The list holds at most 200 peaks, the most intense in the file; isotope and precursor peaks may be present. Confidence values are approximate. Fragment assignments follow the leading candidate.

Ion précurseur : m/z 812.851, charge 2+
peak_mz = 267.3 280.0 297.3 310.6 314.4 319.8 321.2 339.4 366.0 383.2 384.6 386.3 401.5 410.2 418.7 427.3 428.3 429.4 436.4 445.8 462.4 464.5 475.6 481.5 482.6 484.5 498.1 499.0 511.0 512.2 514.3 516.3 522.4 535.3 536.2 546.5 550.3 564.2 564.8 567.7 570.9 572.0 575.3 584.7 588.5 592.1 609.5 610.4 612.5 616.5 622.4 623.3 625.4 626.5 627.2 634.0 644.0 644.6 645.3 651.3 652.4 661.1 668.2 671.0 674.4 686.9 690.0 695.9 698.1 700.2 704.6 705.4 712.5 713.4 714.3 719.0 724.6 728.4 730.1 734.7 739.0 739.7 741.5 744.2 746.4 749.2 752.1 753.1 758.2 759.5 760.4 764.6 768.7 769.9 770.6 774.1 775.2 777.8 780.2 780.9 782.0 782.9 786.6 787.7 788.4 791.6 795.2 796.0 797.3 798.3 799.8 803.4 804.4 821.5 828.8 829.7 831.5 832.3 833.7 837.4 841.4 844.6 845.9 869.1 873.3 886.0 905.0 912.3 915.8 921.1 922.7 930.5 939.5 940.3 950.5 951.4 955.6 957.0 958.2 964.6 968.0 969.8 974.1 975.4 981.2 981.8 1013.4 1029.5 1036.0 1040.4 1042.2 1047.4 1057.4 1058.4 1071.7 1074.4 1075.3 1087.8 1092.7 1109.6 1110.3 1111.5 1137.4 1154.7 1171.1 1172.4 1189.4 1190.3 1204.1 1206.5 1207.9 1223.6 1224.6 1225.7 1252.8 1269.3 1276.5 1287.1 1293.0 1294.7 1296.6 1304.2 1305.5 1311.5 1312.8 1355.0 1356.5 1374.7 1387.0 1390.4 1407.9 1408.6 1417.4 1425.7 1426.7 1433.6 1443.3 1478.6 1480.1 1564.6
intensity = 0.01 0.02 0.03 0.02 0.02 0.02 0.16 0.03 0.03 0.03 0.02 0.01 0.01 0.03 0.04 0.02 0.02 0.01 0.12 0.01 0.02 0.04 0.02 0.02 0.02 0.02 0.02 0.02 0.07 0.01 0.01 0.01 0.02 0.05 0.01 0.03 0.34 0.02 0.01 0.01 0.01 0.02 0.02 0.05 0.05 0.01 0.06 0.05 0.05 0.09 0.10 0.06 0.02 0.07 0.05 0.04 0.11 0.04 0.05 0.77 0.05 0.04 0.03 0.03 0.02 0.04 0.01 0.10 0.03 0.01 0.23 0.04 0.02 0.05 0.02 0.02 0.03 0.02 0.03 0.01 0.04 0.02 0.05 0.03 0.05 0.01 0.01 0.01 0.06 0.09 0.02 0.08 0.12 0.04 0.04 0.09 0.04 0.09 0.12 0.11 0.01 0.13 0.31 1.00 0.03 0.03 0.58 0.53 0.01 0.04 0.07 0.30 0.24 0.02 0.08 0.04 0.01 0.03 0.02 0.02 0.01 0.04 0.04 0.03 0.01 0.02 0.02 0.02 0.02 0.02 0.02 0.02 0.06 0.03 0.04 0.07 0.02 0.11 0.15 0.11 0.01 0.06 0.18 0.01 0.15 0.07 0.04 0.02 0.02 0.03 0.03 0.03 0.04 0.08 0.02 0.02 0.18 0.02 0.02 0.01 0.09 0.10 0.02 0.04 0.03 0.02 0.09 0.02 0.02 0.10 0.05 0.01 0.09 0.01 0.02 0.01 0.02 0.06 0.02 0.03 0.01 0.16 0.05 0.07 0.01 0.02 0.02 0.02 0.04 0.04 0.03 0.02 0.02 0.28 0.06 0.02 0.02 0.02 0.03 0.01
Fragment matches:
y(3) +SSK 321.2
y(4) +D 436.4
y(5) +N 550.3
y(6) +T 651.3
y(7) +L 764.6
y(10) +EC[Carbamidomethyl]G 1110.3
y(11) +N 1224.6
y(13) +NS 1425.7
y(14) 2+ +Q 777.8
b(10) 1075.3
b(11) +N 1189.4
y(7)-H2O 746.4
y(11)-H2O 1206.5
y(13)-H2O 2+ 704.6
b(4)-H2O 383.2
b(6)-NH3 627.2
b(10)-H2O 1057.4
b(10)-NH3 1058.4
b(11)-NH3 1172.4
y(6) 13C 652.4
b(11) 13C 1190.3
y(11) 13C 1225.7
y(13) 13C 1426.7
Best hit: AQNSNEC[Carbamidomethyl]GLTNDSSK
Estimated confidence: 0.99
PTMs: carbamidomethylation on C7
Molecular formula: C61H101N21O29S
Intensity explained: 25%
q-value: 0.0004
Peptide ends: one end was not made by the enzyme
Order taken from the database: N3-S4, E6-G8, S13-K15

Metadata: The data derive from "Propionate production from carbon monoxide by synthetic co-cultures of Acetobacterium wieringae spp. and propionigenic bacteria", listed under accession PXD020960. The study's record names Acetobacterium wieringae and Anaerotignum neopropionicum DSM 3847. Sample details: strain: Acetobacterium wieringae strain JM + Anaerotignum neopropionicum DSM 3847; material: cell pellet; treatment: carbon monoxide with 20 mM acetate; medium: basal medium with 1 mM formate, 0.1 g/L yeast extract, 20 mM acetate, CO/N2/CO2 (50:30:20) headspace; time: day 15; extract: SDS lysate, in-gel trypsin digest; fraction: gel slice 1. Proteolysis: trypsin. Fragmentation was carried out by CID, with LTQ Orbitrap as the instrument. The fragment scans are low resolution (about ±0.5 m/z).